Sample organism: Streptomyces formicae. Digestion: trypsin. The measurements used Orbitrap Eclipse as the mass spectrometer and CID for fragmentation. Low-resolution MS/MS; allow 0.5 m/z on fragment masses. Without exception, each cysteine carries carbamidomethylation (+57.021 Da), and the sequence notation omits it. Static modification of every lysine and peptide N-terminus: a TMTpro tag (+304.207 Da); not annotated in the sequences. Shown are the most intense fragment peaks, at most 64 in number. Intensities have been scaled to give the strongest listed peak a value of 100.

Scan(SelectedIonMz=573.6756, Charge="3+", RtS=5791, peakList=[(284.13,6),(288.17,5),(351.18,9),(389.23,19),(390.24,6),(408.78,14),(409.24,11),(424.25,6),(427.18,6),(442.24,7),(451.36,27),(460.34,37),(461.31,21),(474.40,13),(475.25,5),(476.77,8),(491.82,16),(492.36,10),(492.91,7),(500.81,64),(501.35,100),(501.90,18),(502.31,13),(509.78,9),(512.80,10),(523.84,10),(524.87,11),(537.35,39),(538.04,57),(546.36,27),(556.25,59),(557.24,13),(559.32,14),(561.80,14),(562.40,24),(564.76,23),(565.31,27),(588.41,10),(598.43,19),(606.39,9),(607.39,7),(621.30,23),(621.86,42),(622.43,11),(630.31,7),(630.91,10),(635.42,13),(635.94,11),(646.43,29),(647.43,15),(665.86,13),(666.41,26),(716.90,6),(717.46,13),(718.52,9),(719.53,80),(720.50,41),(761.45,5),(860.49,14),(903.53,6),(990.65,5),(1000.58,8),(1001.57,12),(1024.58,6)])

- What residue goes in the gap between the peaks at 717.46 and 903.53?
  The gap comes to 186.07. The residue that fits is tryptophan (W), residue mass 186.08.

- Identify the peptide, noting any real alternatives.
  SITLPWASVATLR
Certainty: 99%

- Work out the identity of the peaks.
  288.17	y2
389.23	y3
390.24	y3 iso1
442.24	y4-H2O
460.34	y4
500.81	y9++
537.35	b7++
559.32	y5
588.41	b3-H2O
606.39	b3
630.31	b9++
646.43	y6
647.43	y6 iso1
665.86	b10++
716.90	b11++
717.46	y7
719.53	b4
720.50	b4 iso1
903.53	y8
1000.58	y9

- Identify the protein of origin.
  Membrane protein (KY5_5047, A0A291QF51), residues 91 to 103.